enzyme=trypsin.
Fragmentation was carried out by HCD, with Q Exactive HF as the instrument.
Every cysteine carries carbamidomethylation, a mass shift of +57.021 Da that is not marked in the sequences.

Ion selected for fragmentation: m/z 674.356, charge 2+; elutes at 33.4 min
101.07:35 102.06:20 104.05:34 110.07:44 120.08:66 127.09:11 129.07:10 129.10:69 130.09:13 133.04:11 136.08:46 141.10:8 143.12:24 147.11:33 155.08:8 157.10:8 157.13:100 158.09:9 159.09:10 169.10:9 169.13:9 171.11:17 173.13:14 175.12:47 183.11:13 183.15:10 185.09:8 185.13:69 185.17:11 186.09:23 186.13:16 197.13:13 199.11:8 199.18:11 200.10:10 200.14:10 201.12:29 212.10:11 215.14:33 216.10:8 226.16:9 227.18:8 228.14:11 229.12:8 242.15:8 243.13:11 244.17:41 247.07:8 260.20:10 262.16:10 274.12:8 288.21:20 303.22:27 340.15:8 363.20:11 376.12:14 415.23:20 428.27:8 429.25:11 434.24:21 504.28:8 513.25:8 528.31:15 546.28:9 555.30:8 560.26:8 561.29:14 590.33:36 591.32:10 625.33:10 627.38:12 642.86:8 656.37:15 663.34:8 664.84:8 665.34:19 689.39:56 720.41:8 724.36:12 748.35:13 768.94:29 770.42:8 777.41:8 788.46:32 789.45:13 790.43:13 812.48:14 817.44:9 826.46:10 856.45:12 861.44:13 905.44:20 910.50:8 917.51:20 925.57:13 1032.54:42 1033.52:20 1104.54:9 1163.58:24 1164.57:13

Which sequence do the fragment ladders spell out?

The precursor m/z of 674.356 at charge 2+ translates to a neutral mass of 1346.697 Da.

y fragments, read from the C-terminus, starting with one water and one proton (19.018):
y1 175.12: +156.10 = R
y2 262.16: +87.04 = S
y3 363.20: +101.04 = T
y4 434.24: +71.04 = A
y(n) 590.33: +156.09 = a gap that may be R, or G + V (this step gives no order)
y(n) 689.39: +99.06 = V
y(n) 788.46: +99.07 = V
y(n) 917.51: +129.05 = E
y(n) 1032.54: +115.03 = D
y(n) 1163.58: +131.04 = M
From the final y ion to the whole peptide (MH+): 184.12 = a gap that may be A + L/I (this step gives no order)

Reading, N- to C-terminus: <184.12>MDEVV<156.09>ATSR (unresolved stretches are given as masses).

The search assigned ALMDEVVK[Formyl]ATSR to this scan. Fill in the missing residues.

AL weighs 184.121, for the gap of 184.12.
K[Formyl] weighs 156.090, for the gap of 156.09.
The peptide's calculated mass is 1346.686 Da.

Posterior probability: 0.90
Fragment matches: 102.06 is imm(E) | 104.05 is imm(M) | 157.13 is a2 | 158.09 is y1-NH3 | 175.12 is y1 | 185.13 is b2 | 262.16 is y2 | 363.20 is y3 | 434.24 is y4 | 590.33 is y5 | 665.34 is precursor-H2O++ | 689.39 is y6 | 788.46 is y7 | 917.51 is y8 | 1032.54 is y9 | 1163.58 is y10